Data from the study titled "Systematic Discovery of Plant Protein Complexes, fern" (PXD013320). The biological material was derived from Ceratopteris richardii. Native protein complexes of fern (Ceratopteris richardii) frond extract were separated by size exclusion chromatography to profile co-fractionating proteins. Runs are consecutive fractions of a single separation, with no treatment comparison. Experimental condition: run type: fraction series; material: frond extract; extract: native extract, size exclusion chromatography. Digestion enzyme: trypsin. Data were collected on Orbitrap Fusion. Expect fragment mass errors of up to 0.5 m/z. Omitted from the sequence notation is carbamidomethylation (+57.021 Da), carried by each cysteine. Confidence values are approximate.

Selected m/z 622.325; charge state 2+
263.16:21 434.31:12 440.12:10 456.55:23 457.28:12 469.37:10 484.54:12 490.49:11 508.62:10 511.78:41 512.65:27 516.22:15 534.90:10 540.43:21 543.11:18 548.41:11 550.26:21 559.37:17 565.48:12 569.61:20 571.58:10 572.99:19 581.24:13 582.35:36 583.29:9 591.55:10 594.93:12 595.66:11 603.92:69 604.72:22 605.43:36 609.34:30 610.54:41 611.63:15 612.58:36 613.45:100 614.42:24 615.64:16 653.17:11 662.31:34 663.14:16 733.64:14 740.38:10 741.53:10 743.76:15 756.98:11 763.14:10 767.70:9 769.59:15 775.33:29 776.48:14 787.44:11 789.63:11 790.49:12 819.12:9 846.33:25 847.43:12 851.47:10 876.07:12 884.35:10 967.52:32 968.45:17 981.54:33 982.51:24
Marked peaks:
ion	m/z
y2	263.16
y4	434.31
b5	469.37
y6	548.41
b6	582.35
b6 13C	583.29
y7	605.43
precursor-18^2	613.45
y8	662.31
y8 13C	663.14
y9	775.33
y9 13C	776.48
y10	846.33
y10 13C	847.43
b12	981.54
b12 13C	982.51
Candidate: IGQVALGGGGGNPF 99%
Matched intensity: 33%; Bond coverage: 7 of 13; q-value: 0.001; Species: Ceratopteris richardii; Observed mass: 1242.635 Da; Order taken from the database: I1-V4, G11-N12, P13-F14